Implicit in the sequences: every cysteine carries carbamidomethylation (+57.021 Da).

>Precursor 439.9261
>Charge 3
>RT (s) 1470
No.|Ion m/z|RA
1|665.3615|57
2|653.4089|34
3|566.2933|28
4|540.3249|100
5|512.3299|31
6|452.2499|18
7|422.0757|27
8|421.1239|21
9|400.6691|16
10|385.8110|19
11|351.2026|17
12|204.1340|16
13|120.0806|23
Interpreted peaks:
540.3249 b5
665.3615 y6
653.4089 b6
512.3299 a5
566.2933 y5
120.0806 F immonium
452.2499 y4
351.2026 y3
204.1340 y2
Top candidate: GRLNVLVNTFGK
Posterior probability: 99%
Theoretical neutral mass: 1316.7565 Da
Error: +0.0 ppm
Intensity explained: 80%
Observed mass: 1316.756 Da

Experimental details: Experimental condition: material: biological traces on historical clothing; extract: SDS-PAGE single band, trypsin digest. Digestion protease: trypsin. The measurements were made on Orbitrap Astral.